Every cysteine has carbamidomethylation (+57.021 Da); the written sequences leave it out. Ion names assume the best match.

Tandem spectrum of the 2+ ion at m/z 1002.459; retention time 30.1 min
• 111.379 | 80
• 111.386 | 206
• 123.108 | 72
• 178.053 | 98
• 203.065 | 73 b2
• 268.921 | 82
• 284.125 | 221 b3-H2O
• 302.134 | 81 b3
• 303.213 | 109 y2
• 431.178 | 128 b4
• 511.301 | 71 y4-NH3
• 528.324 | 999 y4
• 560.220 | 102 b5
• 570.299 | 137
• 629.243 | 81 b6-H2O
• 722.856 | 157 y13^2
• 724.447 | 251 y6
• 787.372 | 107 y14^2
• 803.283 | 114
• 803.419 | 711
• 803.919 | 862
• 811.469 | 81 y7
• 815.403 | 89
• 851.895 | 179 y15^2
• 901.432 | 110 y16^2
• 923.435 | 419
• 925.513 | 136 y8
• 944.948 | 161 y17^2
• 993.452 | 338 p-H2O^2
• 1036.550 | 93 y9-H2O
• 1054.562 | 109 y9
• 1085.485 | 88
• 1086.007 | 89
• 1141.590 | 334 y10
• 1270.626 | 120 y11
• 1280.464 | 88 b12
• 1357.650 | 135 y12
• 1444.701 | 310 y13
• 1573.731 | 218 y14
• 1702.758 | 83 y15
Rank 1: DSVEESSESENSPVPQRK
Probability correct: 99%
Mods: none | Calculated monoisotopic mass: 2002.9080 Da | Explained intensity: 62% | Bonds covered: 14 of 17 | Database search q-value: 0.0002 | From protein: Protein piccolo (PCLO, Q9Y6V0) | Residues: 1511-1528 | Measured neutral mass: 2002.903 Da | Peptide ends: one end was not made by the enzyme | Stretches of unproven order: P13-V14, P15-Q16, R17-K18

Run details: Sample source (organism): Homo sapiens. Proteins were proteolysed with trypsin. The fragments were produced by HCD.